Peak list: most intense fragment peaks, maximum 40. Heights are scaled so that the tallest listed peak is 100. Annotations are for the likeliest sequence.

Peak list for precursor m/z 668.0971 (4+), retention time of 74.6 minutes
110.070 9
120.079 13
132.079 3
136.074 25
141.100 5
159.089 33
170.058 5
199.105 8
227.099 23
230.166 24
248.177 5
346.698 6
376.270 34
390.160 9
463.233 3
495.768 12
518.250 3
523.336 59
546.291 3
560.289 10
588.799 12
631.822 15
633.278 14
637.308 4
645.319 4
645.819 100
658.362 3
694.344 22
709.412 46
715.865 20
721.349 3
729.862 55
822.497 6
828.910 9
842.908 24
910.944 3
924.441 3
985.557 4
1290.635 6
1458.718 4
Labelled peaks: y1 at 376.270, y2 at 523.336, y3 at 709.412, y4 at 822.497, y5 at 985.557, b2 at 518.250, b3 at 633.278, b4^2+ at 495.768, b5^2+ at 560.289, b6^2+ at 588.799, b7 at 1290.635, b7^2+ at 645.819, b8^2+ at 694.344, b9 at 1458.718, b9^2+ at 729.862, b11^2+ at 842.908, b12^2+ at 924.441, y3-NH3^2+ at 346.698, b7-NH3^2+ at 637.308, b9-NH3^2+ at 721.349, internal PE-CO at 199.105, internal PE at 227.099, internal PEY at 390.160, internal K[+229.1629]EGN at 658.362, immonium F at 120.079, immonium Y at 136.074, immonium W at 159.089, whole tag at 230.166
First choice: [+229.1629]-C[+57.0215]QDK[+229.1629]EGNPAPEYIWFK[+229.1629]
Reliability: 0.99
Runners-up: none
Cleavages seen: 13 of 15; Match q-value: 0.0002; Taxon: Mus musculus; Measured neutral mass: 2668.359 Da; Order taken from the database: C1-Q2, P10-E11

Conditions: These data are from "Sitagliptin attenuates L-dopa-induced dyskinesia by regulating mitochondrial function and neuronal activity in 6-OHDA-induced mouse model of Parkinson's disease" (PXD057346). The sample under study is from Mus musculus. The sample: run type: fraction series; material: striatum; mixed conditions: vehicle + L-dopa and sitagliptin + L-dopa; fraction: fraction 05. The protease here was trypsin. Instrument: Orbitrap Exploris 240; fragmentation: HCD.